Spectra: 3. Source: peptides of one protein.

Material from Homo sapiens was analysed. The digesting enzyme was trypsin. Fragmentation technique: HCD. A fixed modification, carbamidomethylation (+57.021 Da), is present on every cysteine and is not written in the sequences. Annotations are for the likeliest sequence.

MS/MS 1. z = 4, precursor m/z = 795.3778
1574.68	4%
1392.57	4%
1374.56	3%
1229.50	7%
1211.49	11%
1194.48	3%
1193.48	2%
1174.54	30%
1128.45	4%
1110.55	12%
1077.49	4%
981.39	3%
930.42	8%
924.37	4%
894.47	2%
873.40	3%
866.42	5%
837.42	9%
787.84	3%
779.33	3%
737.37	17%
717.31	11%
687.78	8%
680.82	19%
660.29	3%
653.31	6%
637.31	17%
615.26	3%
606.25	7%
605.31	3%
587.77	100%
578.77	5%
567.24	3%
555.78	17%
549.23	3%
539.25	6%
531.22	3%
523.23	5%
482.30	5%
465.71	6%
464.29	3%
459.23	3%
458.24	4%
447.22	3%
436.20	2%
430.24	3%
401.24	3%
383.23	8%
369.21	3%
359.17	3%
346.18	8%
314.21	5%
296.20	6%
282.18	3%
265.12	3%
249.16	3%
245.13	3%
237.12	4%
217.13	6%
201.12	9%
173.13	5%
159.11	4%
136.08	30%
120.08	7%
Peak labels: 436.20 [y4]; 523.23 [y5]; 660.29 [y6]; 717.31 [y7]; 873.40 [y9]; 930.42 [y10]; 465.71 [y10²⁺]; 1077.49 [y11]; 539.25 [y11²⁺]; 1174.54 [y12]; 587.77 [y12²⁺]; 637.31 [y13²⁺]; 680.82 [y14²⁺]; 737.37 [y15²⁺]; 837.42 [y17²⁺]; 567.24 [b6]; 924.37 [b10]; 981.39 [b11]; 1128.45 [b12]; 1229.50 [b13]; 1392.57 [b14]; 459.23 [y5-CH4SO]; 653.31 [y7-CH4SO]; 866.42 [y10-CH4SO]; 1110.55 [y12-CH4SO]; 555.78 [y12-CH4SO²⁺]; 578.77 [y12-H2O²⁺]; 605.31 [y13-CH4SO²⁺]; 549.23 [b6-H2O]; 606.25 [b7-H2O]; 1211.49 [b13-H2O]; 1374.56 [b14-H2O]; 1574.68 [b16-H2O]; 173.13 [IS-CO internal]; 201.12 [IS internal]; 217.13 [PF-CO internal]; 237.12 [TY-CO internal]; 245.13 [PF internal]; 265.12 [TY internal]; 296.20 [ISL-H2O internal]; 314.21 [ISL internal]; 359.17 [PFGG internal]; 401.24 [SLLS internal]; 458.24 [PFGGV internal]; 120.08 [imm. F]; 136.08 [imm. Y]
Assignment: TSSGSFGGNEGFTYISLLSVPFGGVGHSGM[Oxidation]GR
Probability: 99%

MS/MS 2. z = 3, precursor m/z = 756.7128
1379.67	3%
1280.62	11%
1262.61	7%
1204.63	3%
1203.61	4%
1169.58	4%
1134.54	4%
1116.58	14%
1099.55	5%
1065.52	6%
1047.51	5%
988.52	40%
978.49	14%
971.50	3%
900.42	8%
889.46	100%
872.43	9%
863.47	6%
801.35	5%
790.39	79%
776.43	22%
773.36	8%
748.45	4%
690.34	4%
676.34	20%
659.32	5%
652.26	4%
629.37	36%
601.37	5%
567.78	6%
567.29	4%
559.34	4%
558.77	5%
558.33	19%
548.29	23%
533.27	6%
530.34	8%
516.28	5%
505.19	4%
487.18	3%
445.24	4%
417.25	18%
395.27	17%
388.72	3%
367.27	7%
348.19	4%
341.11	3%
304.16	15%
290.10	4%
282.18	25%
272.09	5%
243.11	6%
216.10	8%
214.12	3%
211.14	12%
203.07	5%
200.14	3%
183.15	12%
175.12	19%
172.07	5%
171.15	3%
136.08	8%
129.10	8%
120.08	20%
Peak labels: 175.12 [y1]; 304.16 [y2]; 417.25 [y3]; 548.29 [y4]; 676.34 [y5]; 790.39 [y6]; 889.46 [y7]; 988.52 [y8]; 1116.58 [y9]; 1203.61 [y10]; 211.14 [b2]; 282.18 [b3]; 395.27 [b4]; 558.33 [b5]; 629.37 [b6]; 776.43 [b7]; 863.47 [b8]; 978.49 [b9]; 1065.52 [b10]; 1280.62 [b12]; 1379.67 [b13]; 659.32 [y5-NH3]; 773.36 [y6-NH3]; 872.43 [y7-NH3]; 971.50 [y8-NH3]; 1099.55 [y9-NH3]; 1047.51 [b10-H2O]; 1134.54 [b11-H2O]; 1262.61 [b12-H2O]; 183.15 [a2]; 367.27 [a4]; 530.34 [a5]; 601.37 [a6]; 203.07 [SN[Deamidated] internal]; 214.12 [VN internal]; 216.10 [SQ internal]; 243.11 [NQ internal]; 272.09 [SN[Deamidated]S-H2O internal]; 290.10 [SN[Deamidated]S internal]; 348.19 [ALY internal]; 120.08 [imm. F]; 136.08 [imm. Y]
Assignment: PLALYAFSN[Deamidated]SSQVVNQMLER
Probability: 99%

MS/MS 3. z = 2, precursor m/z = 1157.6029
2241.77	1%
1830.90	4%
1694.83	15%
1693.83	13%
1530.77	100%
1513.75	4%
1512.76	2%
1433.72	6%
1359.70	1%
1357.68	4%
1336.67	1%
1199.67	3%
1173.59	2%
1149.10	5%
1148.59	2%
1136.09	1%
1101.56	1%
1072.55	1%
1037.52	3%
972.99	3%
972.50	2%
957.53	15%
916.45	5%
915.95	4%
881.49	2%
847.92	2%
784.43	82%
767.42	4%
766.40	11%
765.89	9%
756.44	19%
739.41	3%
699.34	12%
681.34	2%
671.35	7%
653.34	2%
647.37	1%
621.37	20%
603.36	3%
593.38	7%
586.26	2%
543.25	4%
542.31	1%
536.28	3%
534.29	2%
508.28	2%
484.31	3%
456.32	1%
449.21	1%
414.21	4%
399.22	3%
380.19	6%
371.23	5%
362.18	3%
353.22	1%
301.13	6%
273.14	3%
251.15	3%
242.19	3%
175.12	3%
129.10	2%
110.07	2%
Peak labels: 175.12 [y1]; 957.53 [y7]; 1072.55 [y8]; 1336.67 [y10]; 1433.72 [y11]; 1530.77 [y12]; 765.89 [y12²⁺]; 1693.83 [y13]; 1830.90 [y14]; 915.95 [y14²⁺]; 972.50 [y15²⁺]; 242.19 [b2]; 371.23 [b3]; 484.31 [b4]; 621.37 [b5]; 784.43 [b6]; 881.49 [b7]; 1357.68 [b11]; 1512.76 [y12-H2O]; 1513.75 [y12-NH3]; 353.22 [b3-H2O]; 603.36 [b5-H2O]; 767.42 [b6-NH3]; 456.32 [a4]; 593.38 [a5]; 756.44 [a6]; 1148.59 [precursor-H2O²⁺]; 251.15 [IH internal]; 273.14 [HY-CO internal]; 301.13 [HY internal]; 362.18 [EIH-H2O internal]; 380.19 [EIH internal]; 414.21 [IHY internal]; 508.28 [KEIH internal]; 543.25 [EIHY internal]; 110.07 [imm. H]; 916.45 [y14²⁺ 13C]; 1694.83 [y13 13C]
Assignment: LKEIHYPPYTDWNQQLLR
Probability: 99%

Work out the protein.
Aldehyde dehydrogenase family 3 member B2 (ALDH3B2, P48448).

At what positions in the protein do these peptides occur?
PLALYAFSNSSQVVNQMLER (280-299), TSSGSFGGNEGFTYISLLSVPFGGVGHSGMGR (300-331), LKEIHYPPYTDWNQQLLR (357-374).

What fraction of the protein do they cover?
Residues covered: 70; residues in the protein: 385; coverage: 18%.